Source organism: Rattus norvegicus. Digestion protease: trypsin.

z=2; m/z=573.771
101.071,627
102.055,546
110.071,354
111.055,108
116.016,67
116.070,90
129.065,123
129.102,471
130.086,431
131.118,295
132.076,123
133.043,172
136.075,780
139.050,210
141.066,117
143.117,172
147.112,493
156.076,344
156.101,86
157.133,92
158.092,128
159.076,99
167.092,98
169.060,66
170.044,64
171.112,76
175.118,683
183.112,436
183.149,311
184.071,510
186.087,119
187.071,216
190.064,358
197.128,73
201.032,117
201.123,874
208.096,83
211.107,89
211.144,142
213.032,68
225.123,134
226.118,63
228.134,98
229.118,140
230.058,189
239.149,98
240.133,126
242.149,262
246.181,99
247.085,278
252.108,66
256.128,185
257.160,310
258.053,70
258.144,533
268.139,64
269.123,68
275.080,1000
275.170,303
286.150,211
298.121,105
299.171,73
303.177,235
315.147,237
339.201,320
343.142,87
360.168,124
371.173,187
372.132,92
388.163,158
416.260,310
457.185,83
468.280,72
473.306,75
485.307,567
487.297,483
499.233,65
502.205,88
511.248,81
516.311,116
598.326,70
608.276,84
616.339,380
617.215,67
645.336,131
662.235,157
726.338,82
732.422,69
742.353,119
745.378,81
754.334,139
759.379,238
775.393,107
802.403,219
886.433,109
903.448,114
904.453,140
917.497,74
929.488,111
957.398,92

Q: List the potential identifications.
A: [Carbamidomethyl]-C[Carbamidomethyl]GINC[Carbamidomethyl]PIQK
Certainty: 90%

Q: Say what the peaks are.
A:
* 147.112 = y1
* 275.170 = y2
* 485.307 = y4
* 645.336 = y5
* 759.379 = y6
* 929.488 = y8
* 275.080 = b2
* 388.163 = b3
* 502.205 = b4
* 662.235 = b5
* 129.102 = y1-H2O
* 130.086 = y1-NH3
* 257.160 = y2-H2O
* 258.144 = y2-NH3
* 468.280 = y4-NH3
* 742.353 = y6-NH3
* 190.064 = a1
* 247.085 = a2
* 360.168 = a3
* 339.201 = internal PIQ
* 371.173 = internal C[Carbamidomethyl]PI
* 372.132 = internal NC[Carbamidomethyl]P
* 499.233 = internal C[Carbamidomethyl]PIQ
* 101.071 = imm(Q)
* 133.043 = imm(C(cam))

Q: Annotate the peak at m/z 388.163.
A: Peak m/z 388.163 -> b3: the first 3 residues (CGI), charge 1+.

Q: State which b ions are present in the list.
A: b2, b3, b4 and b5.